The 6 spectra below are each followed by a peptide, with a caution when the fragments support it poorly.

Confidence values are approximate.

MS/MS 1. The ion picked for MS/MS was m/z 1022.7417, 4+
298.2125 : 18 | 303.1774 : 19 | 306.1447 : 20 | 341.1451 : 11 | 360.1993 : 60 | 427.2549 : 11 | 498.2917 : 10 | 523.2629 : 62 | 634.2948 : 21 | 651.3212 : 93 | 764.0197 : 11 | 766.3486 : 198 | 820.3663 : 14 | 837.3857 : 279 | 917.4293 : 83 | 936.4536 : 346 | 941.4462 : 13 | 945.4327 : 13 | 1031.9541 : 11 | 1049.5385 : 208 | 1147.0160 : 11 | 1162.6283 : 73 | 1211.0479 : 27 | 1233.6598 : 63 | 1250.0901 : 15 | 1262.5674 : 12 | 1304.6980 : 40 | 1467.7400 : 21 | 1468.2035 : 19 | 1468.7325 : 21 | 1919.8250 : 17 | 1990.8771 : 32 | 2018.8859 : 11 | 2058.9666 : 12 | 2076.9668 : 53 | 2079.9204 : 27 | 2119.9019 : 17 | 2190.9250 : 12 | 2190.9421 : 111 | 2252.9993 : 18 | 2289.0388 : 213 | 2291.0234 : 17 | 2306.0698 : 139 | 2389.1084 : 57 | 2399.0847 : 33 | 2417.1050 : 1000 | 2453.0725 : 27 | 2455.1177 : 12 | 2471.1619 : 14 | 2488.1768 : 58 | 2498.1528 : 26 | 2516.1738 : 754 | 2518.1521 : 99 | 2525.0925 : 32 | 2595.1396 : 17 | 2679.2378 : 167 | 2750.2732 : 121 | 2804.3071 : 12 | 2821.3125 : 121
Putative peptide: no confident match

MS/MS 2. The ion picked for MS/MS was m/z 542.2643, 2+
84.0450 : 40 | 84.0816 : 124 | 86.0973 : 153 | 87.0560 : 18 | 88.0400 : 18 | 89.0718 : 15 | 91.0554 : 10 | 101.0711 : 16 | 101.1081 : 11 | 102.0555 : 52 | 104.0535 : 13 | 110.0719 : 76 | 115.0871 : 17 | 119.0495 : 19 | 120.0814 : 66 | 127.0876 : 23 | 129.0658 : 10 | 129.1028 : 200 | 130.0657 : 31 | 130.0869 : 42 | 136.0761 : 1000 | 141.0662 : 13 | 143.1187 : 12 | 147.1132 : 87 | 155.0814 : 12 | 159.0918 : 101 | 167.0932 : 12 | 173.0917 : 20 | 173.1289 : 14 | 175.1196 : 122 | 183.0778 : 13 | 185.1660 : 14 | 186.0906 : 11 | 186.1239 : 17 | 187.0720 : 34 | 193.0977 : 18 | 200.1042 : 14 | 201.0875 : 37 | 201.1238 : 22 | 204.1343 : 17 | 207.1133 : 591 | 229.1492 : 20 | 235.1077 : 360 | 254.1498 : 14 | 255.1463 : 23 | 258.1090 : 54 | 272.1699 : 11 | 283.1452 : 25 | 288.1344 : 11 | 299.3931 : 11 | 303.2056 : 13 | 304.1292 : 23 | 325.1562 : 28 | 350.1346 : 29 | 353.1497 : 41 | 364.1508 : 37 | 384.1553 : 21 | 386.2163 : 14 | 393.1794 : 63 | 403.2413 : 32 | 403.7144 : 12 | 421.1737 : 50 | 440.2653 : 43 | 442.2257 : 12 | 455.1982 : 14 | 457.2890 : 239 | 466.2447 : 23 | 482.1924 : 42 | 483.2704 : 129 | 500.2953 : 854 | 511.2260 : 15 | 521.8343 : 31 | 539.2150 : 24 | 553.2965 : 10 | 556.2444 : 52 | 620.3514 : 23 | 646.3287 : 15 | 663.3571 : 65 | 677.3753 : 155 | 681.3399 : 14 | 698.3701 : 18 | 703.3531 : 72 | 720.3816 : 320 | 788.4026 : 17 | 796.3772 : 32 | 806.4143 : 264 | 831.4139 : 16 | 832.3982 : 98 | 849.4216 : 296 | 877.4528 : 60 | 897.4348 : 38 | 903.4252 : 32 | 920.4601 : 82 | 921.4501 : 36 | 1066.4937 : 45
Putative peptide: YAEGYPGK[+43.0058]R [strong]
Assignments: 84.0450 Imm-E-H2O | 102.0555 Imm-E | 127.0876 internal PG-CO | 136.0761 Imm-Y | 155.0814 internal PG | 173.0917 internal AE-CO | 175.1196 y1 | 183.0778 internal AE-H2O | 187.0720 internal EG | 201.0875 internal AE | 207.1133 a2 | 235.1077 b2 | 258.1090 internal AEG | 350.1346 internal EGY | 364.1508 b3 | 386.2163 y3-NH3 | 393.1794 a4 | 403.2413 y3 | 421.1737 b4 | 483.2704 y4-NH3 | 500.2953 y4 | 646.3287 y5-NH3 | 663.3571 y5 | 703.3531 y6-NH3 | 720.3816 y6 | 831.4139 y7-H2O | 832.3982 y7-NH3 | 849.4216 y7 | 903.4252 y8-NH3 | 920.4601 y8

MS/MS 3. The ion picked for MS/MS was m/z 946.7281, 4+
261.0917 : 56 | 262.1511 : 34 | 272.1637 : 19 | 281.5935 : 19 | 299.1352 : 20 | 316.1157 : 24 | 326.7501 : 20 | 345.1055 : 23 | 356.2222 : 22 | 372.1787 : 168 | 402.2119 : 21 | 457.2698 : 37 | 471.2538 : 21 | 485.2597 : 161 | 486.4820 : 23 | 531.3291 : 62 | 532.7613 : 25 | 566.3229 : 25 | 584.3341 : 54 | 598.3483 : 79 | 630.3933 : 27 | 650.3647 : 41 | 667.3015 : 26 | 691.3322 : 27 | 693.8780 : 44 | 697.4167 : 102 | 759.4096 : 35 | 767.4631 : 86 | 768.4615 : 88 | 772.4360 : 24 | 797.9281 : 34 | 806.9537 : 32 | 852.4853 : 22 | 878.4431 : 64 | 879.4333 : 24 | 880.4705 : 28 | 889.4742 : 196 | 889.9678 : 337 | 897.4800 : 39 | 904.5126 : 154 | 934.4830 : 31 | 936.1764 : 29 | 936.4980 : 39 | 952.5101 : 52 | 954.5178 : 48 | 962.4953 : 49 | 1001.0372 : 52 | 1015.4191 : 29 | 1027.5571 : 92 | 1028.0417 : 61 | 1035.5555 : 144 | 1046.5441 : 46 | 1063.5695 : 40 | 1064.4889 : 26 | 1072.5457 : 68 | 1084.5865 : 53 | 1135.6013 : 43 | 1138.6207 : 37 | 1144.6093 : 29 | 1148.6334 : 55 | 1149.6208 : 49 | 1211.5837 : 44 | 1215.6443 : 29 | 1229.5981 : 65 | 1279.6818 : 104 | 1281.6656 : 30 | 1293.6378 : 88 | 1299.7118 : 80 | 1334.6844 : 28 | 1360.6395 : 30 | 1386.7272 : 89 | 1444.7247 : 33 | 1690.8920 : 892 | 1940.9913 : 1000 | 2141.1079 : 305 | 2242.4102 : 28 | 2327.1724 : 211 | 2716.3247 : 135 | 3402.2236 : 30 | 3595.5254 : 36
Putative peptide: IEELLVAEGIMEEGESLYSPSNIMLMHHVTAALR as its M+1 isotope [very strong]
Assignments: 261.0917 internal ME | 272.1637 internal VTA | 299.1352 internal PSN | 316.1157 internal EEG | 356.2222 internal ELL | 372.1787 b3 | 457.2698 a4 | 485.2597 b4 | 531.3291 y5 | 598.3483 b5 | 630.3933 y6 | 697.4167 b6 | 767.4631 y7 | 768.4615 b7 | 880.4705 y16-H2O^2+ | 889.4742 y16^2+ | 889.9678 y16^2+ M+1 | 904.5126 y8 | 936.4980 b9-H2O | 954.5178 b9 | 962.4953 y17-NH3^2+ | 1027.5571 y18^2+ | 1035.5555 y9 | 1148.6334 y10 | 1279.6818 y11 | 1690.8920 y15 | 1940.9913 y17 | 2141.1079 y19 | 2327.1724 y21 | 2716.3247 y24

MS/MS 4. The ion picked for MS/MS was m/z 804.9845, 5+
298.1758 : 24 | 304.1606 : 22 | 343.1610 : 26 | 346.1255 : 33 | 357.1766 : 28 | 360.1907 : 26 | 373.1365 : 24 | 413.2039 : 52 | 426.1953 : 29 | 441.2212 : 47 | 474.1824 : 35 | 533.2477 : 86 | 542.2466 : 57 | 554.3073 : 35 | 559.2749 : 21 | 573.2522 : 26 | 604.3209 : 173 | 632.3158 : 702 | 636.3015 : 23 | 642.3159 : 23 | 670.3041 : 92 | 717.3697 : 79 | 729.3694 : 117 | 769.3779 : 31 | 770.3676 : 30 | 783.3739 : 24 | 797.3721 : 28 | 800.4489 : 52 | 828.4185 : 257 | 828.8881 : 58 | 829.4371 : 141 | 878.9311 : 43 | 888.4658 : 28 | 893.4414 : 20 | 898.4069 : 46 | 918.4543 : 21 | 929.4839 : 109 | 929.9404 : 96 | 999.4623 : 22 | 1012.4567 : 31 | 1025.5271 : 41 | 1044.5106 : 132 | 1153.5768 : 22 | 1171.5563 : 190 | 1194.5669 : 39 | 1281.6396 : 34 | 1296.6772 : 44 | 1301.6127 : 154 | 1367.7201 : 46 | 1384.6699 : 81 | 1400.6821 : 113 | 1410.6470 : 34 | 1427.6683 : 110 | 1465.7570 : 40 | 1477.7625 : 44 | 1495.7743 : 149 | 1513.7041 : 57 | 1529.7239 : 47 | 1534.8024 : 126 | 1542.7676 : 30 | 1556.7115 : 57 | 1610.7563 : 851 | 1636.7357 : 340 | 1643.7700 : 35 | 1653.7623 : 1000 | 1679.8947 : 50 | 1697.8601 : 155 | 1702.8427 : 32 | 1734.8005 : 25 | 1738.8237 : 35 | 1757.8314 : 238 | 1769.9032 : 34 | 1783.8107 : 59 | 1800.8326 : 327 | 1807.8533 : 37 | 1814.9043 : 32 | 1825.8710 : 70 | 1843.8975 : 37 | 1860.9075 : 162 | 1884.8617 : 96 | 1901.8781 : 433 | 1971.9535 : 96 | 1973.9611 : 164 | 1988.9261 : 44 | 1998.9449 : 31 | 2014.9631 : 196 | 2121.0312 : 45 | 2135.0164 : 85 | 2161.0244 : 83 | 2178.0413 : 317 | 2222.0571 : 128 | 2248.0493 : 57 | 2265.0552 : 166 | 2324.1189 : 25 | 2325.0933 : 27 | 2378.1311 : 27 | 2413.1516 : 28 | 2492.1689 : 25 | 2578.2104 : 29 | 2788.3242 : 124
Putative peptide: DRFNVPVTDEQVENLSYITFPEGSEEHK[+43.0058]YLHER [strong]
Assignments: 298.1758 internal PVT | 304.1606 y2 | 343.1610 internal VEN | 346.1255 internal TDE | 357.1766 internal EQV | 373.1365 internal DEQ | 413.2039 internal PVTD | 441.2212 y3 | 474.1824 internal TDEQ | 533.2477 b4 | 542.2466 internal PVTDE | 554.3073 y4 | 604.3209 a5 | 632.3158 b5 | 642.3159 y9^2+ | 670.3041 internal PVTDEQ | 717.3697 y5 | 729.3694 b6 | 878.9311 b15^2+ | 888.4658 y6 | 929.4839 b8 | 1025.5271 y7 | 1044.5106 b9 | 1301.6127 b11 | 1400.6821 b12 | 1410.6470 y11-NH3 | 1427.6683 y11 | 1529.7239 b13 | 1556.7115 y12 | 1636.7357 y13-NH3 | 1643.7700 b14 | 1653.7623 y13 | 1783.8107 y14-NH3 | 1800.8326 y14 | 1825.8710 b16-H2O | 1843.8975 b16 | 1884.8617 y15-NH3 | 1901.8781 y15 | 1988.9261 b17-H2O | 2014.9631 y16 | 2178.0413 y17 | 2248.0493 y18-NH3 | 2265.0552 y18 | 2378.1311 y19 | 2492.1689 y20

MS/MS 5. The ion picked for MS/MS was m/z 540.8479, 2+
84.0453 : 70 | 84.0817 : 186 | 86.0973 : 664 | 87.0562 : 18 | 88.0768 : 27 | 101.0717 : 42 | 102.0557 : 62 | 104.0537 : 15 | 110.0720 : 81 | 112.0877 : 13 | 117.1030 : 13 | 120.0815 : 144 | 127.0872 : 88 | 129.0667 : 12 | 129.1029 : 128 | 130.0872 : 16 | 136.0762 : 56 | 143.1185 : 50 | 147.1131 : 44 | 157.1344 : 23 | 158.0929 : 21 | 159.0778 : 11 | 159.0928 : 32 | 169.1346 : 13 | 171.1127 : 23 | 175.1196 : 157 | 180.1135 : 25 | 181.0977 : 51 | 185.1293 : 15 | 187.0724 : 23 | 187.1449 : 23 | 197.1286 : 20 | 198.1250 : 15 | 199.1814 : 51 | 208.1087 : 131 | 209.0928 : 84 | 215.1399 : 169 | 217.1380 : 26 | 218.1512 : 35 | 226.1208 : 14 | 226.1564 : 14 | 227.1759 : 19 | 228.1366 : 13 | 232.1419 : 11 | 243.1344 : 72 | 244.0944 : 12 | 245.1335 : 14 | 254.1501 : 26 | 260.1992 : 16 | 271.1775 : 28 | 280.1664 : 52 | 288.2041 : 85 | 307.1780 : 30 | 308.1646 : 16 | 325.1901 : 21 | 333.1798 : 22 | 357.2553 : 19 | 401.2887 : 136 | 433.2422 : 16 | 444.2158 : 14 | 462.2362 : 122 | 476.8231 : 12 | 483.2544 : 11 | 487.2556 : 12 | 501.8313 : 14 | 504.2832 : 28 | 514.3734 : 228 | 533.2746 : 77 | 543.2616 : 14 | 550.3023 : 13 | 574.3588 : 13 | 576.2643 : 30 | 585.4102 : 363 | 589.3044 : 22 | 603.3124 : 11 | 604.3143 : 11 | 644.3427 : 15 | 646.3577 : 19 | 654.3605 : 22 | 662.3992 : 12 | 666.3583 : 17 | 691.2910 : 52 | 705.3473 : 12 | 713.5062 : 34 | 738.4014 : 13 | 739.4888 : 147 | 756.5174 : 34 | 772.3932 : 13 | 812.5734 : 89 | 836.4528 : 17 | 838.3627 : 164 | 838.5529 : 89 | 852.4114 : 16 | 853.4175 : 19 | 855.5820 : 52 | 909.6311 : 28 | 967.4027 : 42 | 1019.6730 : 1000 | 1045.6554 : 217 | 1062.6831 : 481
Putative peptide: QPVK[+43.0058]ALILR [strong]
Assignments: 84.0453 Imm-Q-NH3 | 86.0973 Imm-L/I | 101.0717 a1 | 112.0877 Imm-R-NH3 | 158.0929 y1-NH3 | 175.1196 y1 | 198.1250 a2 | 208.1087 b2-H2O | 209.0928 b2-NH3 | 226.1208 b2 | 271.1775 y2-NH3 | 288.2041 y2 | 307.1780 b3-H2O | 308.1646 b3-NH3 | 325.1901 b3 | 401.2887 y3 | 476.8231 y8^2+ | 514.3734 y4 | 550.3023 b5-NH3 | 585.4102 y5 | 662.3992 b6-H2O | 739.4888 y6-NH3 | 756.5174 y6 | 838.5529 y7-NH3 | 855.5820 y7

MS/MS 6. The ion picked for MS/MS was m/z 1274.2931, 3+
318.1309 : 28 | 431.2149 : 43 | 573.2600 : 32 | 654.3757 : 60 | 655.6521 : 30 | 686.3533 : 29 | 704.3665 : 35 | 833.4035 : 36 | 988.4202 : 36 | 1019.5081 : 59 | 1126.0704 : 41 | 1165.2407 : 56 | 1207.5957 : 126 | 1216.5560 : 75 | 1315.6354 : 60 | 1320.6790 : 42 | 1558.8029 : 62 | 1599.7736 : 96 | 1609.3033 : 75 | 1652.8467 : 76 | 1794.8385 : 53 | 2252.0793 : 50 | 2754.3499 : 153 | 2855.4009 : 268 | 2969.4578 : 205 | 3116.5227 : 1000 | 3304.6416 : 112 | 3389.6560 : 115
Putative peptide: ITDTSSVFNTDLLYTIELGHGLN[+0.9840]VAEC[+57.0215]MAHSALAR [weak]; alternatively ITDTSSVFNTDLLYTIELGHGLNVAEC[+57.0215]MAHSALAR as its M+1 isotope [very weak]
Either deamidation, or the instrument picked a heavier isotope.
Assignments (top candidate): 318.1309 internal TDT | 431.2149 b4 | 573.2600 y10^2+ | 654.3757 y6 | 686.3533 b7-H2O | 833.4035 b8-H2O | 1126.0704 y21^2+ | 1207.5957 y22^2+ | 1216.5560 y11 | 1315.6354 y12 | 1320.6790 y24^2+ | 1599.7736 y29-H2O^2+ | 1794.8385 y17 | 3304.6416 b30

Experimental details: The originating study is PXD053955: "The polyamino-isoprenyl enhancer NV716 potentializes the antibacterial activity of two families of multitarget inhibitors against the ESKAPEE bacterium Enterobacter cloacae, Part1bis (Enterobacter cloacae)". Organism(s): Enterobacter cloacae. The peptides result from digestion with trypsin. For these measurements the instrument was Q Exactive Plus. Note that fragments of known charge are reported as if singly charged.